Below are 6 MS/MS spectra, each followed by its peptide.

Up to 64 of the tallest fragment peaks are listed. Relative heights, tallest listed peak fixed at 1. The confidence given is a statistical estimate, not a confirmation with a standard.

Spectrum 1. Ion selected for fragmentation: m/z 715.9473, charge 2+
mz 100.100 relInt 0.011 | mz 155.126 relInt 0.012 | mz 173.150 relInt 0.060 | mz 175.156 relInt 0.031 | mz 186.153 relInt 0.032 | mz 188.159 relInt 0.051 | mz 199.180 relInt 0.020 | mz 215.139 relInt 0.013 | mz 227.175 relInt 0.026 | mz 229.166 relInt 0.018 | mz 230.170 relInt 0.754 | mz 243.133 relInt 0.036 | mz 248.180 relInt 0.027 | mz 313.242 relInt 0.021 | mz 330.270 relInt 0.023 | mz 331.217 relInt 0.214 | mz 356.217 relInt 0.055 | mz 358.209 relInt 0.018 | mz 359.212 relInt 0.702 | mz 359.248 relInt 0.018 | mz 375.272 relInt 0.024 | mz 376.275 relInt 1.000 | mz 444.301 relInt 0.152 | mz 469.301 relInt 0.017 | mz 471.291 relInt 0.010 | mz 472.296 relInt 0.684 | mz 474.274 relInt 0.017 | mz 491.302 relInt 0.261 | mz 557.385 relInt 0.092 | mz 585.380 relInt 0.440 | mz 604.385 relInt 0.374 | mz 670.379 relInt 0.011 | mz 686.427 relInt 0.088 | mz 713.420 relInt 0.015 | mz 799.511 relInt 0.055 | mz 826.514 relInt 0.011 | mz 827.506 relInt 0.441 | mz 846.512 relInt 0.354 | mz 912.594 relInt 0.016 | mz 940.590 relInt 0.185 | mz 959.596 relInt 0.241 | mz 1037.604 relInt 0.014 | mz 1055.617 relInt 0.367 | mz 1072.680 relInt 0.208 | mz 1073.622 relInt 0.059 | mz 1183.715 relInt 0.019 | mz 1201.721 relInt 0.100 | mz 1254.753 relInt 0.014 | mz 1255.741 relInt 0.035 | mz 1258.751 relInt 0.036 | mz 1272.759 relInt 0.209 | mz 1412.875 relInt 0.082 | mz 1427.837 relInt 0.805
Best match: (tmt)-ELIEILDK(tmt) (prob. 99%)
Error: +0.2 ppm; Share of listed intensity explained: 79%
Fragment ions: 376.275 y1; 491.302 y2; 604.385 y3; 846.512 y5; 959.596 y6; 1072.680 y7; 359.212 b1; 472.296 b2; 585.380 b3; 827.506 b5; 940.590 b6; 1055.617 b7; 359.248 y1-NH3; 474.274 y2-NH3; 471.291 y6-H2O++; 1037.604 b7-H2O; 331.217 a1; 444.301 a2; 557.385 a3; 799.511 a5; 912.594 a6; 199.180 internal LI-CO; 215.139 internal IE-CO; 227.175 internal LI; 243.133 internal IE; 356.217 internal LIE; 469.301 internal LIEI; 230.170 cleaved tag

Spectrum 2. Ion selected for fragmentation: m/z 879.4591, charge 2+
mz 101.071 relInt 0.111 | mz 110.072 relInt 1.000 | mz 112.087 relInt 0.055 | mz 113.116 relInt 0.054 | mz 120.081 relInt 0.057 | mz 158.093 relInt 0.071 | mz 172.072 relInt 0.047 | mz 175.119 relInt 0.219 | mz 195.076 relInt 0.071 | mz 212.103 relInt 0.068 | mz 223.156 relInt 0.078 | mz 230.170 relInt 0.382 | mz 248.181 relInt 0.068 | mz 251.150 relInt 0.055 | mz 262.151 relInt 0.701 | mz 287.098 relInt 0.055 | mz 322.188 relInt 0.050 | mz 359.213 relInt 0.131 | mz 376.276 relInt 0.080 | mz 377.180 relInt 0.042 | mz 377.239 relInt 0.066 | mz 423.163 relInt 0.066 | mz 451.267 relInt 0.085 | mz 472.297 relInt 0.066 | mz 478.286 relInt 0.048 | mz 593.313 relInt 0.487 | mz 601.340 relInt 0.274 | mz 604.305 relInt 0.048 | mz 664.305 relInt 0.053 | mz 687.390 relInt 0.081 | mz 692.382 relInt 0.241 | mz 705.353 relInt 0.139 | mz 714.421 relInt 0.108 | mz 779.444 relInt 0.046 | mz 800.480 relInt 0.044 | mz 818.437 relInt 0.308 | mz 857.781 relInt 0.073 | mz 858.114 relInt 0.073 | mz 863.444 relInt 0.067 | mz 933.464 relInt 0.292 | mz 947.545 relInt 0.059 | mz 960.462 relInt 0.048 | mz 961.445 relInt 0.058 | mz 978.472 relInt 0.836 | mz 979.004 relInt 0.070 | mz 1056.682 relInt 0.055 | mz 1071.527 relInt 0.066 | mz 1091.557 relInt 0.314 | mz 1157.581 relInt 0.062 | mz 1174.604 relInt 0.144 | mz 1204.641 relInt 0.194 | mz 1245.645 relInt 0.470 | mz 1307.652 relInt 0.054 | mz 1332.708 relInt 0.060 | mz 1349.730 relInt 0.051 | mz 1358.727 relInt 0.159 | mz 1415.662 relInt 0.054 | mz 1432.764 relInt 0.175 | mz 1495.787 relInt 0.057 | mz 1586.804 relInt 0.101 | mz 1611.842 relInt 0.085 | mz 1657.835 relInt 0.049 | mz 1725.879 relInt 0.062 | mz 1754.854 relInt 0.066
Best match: (tmt)-LTQDLFMNDYLR (prob. 90%)
Error: +0.9 ppm; Share of listed intensity explained: 16%
Fragment ions: 175.119 y1; 451.267 y3; 1071.527 y8; 1415.662 y11; 687.390 b4; 800.480 b5; 947.545 b6; 1307.652 b9; 158.093 y1-NH3; 1174.604 b8-H2O; 101.071 imm(Q); 112.087 imm(R-NH3); 120.081 imm(F); 230.170 cleaved tag

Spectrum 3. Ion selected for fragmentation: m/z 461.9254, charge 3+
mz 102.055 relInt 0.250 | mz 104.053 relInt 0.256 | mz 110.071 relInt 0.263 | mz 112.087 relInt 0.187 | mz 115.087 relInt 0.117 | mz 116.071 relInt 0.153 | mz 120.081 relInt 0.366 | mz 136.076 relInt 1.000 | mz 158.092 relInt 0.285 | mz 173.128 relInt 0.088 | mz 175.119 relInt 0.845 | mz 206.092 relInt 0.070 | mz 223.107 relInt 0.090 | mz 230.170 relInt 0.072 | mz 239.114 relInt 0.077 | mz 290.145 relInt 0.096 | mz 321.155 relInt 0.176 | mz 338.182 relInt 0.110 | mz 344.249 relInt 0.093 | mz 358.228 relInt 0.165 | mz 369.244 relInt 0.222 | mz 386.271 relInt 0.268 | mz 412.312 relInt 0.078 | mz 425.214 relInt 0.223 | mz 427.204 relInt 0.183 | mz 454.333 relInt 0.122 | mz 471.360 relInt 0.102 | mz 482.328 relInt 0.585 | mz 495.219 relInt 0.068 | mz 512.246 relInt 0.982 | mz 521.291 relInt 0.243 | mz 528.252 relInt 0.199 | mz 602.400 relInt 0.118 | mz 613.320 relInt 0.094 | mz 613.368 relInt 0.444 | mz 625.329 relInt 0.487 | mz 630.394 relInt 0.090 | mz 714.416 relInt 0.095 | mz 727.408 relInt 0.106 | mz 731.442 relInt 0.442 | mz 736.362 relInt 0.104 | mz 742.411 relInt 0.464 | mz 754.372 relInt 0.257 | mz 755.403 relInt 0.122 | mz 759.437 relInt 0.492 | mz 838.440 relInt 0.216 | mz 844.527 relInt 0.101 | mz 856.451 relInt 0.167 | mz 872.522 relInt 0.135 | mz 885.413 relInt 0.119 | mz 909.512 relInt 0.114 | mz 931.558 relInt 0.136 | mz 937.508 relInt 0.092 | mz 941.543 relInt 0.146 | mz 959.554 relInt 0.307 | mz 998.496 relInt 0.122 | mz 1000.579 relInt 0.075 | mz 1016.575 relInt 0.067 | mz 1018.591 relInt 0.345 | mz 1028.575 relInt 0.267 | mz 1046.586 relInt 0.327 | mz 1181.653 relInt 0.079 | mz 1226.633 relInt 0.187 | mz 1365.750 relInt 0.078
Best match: (tmt)-RLMEISSYR (prob. 99%)
Error: +0.0 ppm; Share of listed intensity explained: 71%
Fragment ions: 175.119 y1; 338.182 y2; 425.214 y3; 512.246 y4; 625.329 y5; 754.372 y6; 885.413 y7; 998.496 y8; 386.271 b1; 630.394 b3; 759.437 b4; 872.522 b5; 959.554 b6; 1046.586 b7; 158.092 y1-NH3; 321.155 y2-NH3; 495.219 y4-NH3; 736.362 y6-H2O; 482.328 b2-NH3; 613.368 b3-NH3; 742.411 b4-NH3; 941.543 b6-H2O; 1028.575 b7-H2O; 471.360 a2; 602.400 a3; 731.442 a4; 844.527 a5; 931.558 a6; 1018.591 a7; 102.055 imm(E); 104.053 imm(M); 112.087 imm(R-NH3); 136.076 imm(Y); 230.170 cleaved tag

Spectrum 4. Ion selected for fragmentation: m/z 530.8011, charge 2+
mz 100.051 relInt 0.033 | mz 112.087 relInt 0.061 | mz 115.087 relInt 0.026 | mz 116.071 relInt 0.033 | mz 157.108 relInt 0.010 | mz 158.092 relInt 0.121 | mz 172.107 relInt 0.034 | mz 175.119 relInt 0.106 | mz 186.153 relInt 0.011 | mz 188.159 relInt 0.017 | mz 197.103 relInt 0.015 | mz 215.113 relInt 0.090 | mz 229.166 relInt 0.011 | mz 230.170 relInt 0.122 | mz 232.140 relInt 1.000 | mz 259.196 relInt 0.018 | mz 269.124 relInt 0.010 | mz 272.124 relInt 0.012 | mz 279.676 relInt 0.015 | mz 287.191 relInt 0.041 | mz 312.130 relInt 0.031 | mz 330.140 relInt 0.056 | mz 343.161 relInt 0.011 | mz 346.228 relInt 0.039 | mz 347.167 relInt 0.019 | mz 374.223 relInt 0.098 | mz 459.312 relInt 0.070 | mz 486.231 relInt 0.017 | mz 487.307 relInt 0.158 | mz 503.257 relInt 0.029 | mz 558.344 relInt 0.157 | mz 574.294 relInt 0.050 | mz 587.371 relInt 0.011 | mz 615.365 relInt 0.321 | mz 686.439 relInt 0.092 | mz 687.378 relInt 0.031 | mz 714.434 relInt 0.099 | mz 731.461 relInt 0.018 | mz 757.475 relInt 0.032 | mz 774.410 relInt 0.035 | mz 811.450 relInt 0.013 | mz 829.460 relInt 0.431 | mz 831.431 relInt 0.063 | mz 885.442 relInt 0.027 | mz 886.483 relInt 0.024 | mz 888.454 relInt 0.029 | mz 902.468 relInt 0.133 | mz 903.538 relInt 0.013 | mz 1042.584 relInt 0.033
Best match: (tmt)-GSLAGVDGR (prob. 99%)
Error: +0.1 ppm; Share of listed intensity explained: 85%
Fragment ions: 175.119 y1; 232.140 y2; 347.167 y3; 503.257 y5; 574.294 y6; 687.378 y7; 774.410 y8; 287.191 b1; 374.223 b2; 487.307 b3; 558.344 b4; 615.365 b5; 714.434 b6; 829.460 b7; 886.483 b8; 157.108 y1-H2O; 158.092 y1-NH3; 215.113 y2-NH3; 330.140 y3-NH3; 486.231 y5-NH3; 811.450 b7-H2O; 259.196 a1; 346.228 a2; 459.312 a3; 587.371 a5; 686.439 a6; 272.124 internal GVD; 343.161 internal AGVD; 112.087 imm(R-NH3); 230.170 cleaved tag

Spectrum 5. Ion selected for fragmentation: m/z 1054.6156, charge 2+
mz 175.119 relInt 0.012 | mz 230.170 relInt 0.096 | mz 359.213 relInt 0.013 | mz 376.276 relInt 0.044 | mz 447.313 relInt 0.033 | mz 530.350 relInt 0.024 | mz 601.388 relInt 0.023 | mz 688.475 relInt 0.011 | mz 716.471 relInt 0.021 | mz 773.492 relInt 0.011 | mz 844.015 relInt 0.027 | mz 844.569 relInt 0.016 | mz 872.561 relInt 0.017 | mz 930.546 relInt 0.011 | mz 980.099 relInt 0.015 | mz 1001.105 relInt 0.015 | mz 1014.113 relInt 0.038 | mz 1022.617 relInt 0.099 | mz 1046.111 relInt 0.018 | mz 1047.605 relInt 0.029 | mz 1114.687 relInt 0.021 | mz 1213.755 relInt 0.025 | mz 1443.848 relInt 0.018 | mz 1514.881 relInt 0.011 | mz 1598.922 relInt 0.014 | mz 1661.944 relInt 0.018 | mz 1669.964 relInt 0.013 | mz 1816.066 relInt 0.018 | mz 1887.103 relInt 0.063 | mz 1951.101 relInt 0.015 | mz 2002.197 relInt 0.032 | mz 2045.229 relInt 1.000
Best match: (tmt)-EK(tmt)GVEIVTEAM(ox)AK(tmt) (prob. 90%)
Error: -0.0 ppm; Share of listed intensity explained: 28%
Fragment ions: 376.276 y1; 447.313 y2; 359.213 b1; 716.471 b2; 773.492 b3; 872.561 b4; 1114.687 b6; 1213.755 b7; 1443.848 b9; 1514.881 b10; 530.350 y3-CH4SO; 601.388 y4-CH4SO; 930.546 y7-CH4SO; 688.475 a2; 844.569 a4; 1022.617 p-CH4SO++; 1046.111 p-NH3++; 230.170 cleaved tag

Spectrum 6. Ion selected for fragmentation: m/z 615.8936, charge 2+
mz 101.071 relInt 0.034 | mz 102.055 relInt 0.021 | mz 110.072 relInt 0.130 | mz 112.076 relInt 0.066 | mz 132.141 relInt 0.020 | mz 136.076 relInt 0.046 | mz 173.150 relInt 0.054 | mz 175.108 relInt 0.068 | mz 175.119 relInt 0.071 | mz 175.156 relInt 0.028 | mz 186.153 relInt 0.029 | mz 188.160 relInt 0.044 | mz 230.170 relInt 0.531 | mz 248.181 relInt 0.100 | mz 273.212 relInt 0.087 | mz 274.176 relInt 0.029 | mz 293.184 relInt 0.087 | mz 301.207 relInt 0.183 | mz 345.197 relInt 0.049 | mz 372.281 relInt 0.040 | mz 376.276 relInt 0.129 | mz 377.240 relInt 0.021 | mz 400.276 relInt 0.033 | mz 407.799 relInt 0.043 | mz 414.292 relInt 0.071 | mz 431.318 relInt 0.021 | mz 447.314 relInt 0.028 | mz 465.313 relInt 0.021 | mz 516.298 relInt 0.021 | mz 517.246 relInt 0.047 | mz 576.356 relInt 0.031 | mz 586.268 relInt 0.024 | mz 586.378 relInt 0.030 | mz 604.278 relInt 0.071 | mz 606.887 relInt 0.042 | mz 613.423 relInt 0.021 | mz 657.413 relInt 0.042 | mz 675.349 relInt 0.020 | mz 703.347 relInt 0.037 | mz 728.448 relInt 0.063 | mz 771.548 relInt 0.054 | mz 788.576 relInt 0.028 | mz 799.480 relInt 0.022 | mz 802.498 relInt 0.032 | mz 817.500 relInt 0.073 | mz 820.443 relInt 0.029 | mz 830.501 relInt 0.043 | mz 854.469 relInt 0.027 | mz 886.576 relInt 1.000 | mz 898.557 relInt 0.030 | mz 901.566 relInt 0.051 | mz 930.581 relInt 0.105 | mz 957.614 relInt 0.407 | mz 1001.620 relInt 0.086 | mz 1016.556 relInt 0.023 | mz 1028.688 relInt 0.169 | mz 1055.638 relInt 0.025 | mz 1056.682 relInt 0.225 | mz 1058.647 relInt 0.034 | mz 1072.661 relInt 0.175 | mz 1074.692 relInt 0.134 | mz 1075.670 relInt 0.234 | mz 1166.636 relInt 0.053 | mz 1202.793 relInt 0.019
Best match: (tmt)-ALQLAEK(tmt) (prob. 90%)
Error: -1.8 ppm; Share of listed intensity explained: 23%
Fragment ions: 376.276 y1; 576.356 y3; 817.500 y5; 930.581 y6; 301.207 b1; 414.292 b2; 273.212 a1; 606.887 p-H2O++; 101.071 imm(Q); 102.055 imm(E); 230.170 cleaved tag

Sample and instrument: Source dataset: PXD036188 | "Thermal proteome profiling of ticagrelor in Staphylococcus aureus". The sample was sourced from Staphylococcus aureus. The peptides result from digestion with trypsin. Spectra were acquired on Q Exactive.